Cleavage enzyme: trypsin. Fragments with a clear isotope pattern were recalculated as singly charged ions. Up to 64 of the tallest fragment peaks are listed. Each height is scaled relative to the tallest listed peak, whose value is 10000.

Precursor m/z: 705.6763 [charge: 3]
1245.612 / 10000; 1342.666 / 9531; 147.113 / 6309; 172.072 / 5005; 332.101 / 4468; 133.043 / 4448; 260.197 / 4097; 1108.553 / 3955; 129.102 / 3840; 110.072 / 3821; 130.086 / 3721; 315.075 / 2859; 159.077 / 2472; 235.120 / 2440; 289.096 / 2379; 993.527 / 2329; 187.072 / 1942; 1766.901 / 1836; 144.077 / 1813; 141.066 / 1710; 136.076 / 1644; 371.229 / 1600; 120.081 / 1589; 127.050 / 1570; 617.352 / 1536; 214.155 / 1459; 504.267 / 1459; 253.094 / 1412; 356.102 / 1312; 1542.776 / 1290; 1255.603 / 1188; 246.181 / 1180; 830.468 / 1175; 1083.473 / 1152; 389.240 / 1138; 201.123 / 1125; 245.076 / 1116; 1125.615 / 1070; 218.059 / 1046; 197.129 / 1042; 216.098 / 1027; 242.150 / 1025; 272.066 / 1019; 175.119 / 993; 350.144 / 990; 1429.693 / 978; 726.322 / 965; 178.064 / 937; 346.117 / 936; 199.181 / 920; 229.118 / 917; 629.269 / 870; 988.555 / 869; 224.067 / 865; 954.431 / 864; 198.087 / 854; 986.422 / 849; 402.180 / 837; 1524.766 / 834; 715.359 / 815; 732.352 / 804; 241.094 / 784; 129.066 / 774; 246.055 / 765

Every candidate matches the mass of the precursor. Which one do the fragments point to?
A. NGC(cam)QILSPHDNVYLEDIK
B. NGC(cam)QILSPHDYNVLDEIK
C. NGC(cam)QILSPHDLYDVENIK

B
A count of matched b and y ions gives 13 for A, 15 for B and 11 for C.

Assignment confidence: 99%
Annotation:
| m/z | ion |
|---|---|
| 110.072 | Imm-H |
| 129.102 | y1-H2O |
| 130.086 | y1-NH3 |
| 133.043 | Imm-C(cam) |
| 136.076 | Imm-Y |
| 144.077 | a2 |
| 147.113 | y1 |
| 172.072 | b2 |
| 201.123 | int. LS |
| 214.155 | int. QI-CO |
| 218.059 | int. GC(cam) |
| 229.118 | int. LD |
| 235.120 | int. PH |
| 242.150 | int. QI |
| 245.076 | int. DE |
| 253.094 | int. HD |
| 260.197 | y2 |
| 289.096 | int. C(cam)Q |
| 315.075 | b3-NH3 |
| 332.101 | b3 |
| 346.117 | int. GC(cam)Q |
| 350.144 | int. PHD |
| 371.229 | y3-H2O |
| 389.240 | y3 |
| 402.180 | int. C(cam)QI |
| 504.267 | y4 |
| 617.352 | y5 |
| 715.359 | y12++ |
| 726.322 | int. PHDYNV |
| 830.468 | y7 |
| 993.527 | y8 |
| 1108.553 | y9 |
| 1245.612 | y10 |
| 1342.666 | y11 |
| 1429.693 | y12 |
| 1524.766 | y13-H2O |
| 1542.776 | y13 |
| 1766.901 | y15-NH3 |